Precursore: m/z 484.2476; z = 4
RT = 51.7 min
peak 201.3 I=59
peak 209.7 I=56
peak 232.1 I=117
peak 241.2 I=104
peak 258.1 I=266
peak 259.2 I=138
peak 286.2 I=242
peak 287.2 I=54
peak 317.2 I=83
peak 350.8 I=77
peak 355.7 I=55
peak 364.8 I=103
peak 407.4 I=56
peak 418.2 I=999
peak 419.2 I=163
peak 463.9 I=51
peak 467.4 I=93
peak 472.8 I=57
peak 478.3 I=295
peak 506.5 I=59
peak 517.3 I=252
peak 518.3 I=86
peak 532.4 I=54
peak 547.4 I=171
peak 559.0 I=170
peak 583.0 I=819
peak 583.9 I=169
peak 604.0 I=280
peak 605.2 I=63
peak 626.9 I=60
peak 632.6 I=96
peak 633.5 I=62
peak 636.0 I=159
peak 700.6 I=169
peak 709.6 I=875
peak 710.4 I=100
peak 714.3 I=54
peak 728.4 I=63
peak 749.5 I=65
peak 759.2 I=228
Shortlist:
#1 SLHNFEIGRDTFVWGR: firm
Elemental formula: C88H128N26O24; Error: +0.9 ppm; Intensity explained: 52%; Taxon: Cutibacterium granulosum; Observed mass: 1932.961 Da
Assignments: b2 = 201.3 | y3(2+) = 209.7 | y2 = 232.1 | b6(2+) = 364.8 | y3 = 418.2 | y3+i = 419.2 | y4 = 517.3 | y4+i = 518.3 | y9(2+) = 547.4 | y10(2+) = 604.0 | b11-18(2+) = 626.9 | b11(2+) = 636.0 | b12(2+) = 709.6 | b6 = 728.4 | b13(2+) = 759.2

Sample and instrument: Sample origin: Cutibacterium granulosum DSM 20700. Cleavage enzyme: trypsin. The instrument in this experiment was Orbitrap Fusion Lumos; ions were fragmented by CID. Fragment m/z values are accurate only to about 0.5.